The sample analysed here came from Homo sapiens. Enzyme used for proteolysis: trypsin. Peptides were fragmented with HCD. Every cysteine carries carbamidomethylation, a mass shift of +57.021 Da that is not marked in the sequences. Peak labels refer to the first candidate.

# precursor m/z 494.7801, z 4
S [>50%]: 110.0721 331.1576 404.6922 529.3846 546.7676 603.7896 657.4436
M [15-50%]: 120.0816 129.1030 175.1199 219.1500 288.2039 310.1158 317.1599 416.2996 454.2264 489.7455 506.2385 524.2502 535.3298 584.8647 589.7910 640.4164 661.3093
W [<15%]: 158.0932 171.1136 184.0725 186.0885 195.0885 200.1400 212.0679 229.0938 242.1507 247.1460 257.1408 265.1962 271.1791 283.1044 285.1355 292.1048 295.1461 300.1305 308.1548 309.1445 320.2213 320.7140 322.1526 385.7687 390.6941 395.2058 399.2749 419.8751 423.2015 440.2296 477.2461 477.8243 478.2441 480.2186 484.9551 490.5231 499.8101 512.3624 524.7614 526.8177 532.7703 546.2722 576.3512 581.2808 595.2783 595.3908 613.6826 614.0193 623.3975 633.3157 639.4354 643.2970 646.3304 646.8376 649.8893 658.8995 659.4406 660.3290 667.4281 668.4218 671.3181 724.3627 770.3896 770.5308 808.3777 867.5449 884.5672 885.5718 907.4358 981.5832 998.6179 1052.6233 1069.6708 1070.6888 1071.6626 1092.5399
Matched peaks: 175.12 y1, 288.20 y2, 416.30 y3, 529.38 y4, 265.20 y4(2+), 657.44 y5, 770.53 y6, 385.77 y6(2+), 884.57 y7, 998.62 y8, 499.81 y8(2+), 535.33 y9(2+), 584.86 y10(2+), 484.96 y12(3+), 613.68 y16(3+), 195.09 b2, 310.12 b3, 423.20 b4, 524.25 b5, 661.31 b6, 331.16 b6(2+), 808.38 b7, 404.69 b7(2+), 454.23 b8(2+), 489.75 b9(2+), 546.77 b10(2+), 603.79 b11(2+), 660.33 b12(2+), 724.36 b13(2+), 158.09 y1-NH3, 271.18 y2-NH3, 399.27 y3-NH3, 200.14 y3-NH3(2+), 512.36 y4-NH3, 640.42 y5-NH3, 320.71 y5-NH3(2+), 867.54 y7-NH3, 981.58 y8-NH3, 1052.62 y9-NH3, 526.82 y9-NH3(2+), 576.35 y10-NH3(2+), 649.89 y11-NH3(2+), 292.10 b3-H2O, 506.24 b5-H2O, 643.30 b6-H2O, 322.15 b6-H2O(2+), 595.28 b11-NH3(2+), 395.21 a4, 633.32 a6, 490.52 p-NH3(4+), 171.11 int. VA, 186.09 int. AN, 219.15 int. FV-CO, 229.09 int. NN, 242.15 int. LQ, 247.15 int. FV, 257.14 int. HF-CO, 285.14 int. HF, 300.13 int. ANN, 110.07 H immonium, 120.08 F immonium, 614.02 y16(3+) 13C, 885.57 y7 13C
Shortlist:
* HGDLTHFVANNLQLKIR: 99%
Molecular formula: C88H142N28O24
Calculated monoisotopic mass: 1975.0752 Da
Cleavages seen: 16 of 16
Taxon: Homo sapiens
Residues the ladder does not order: none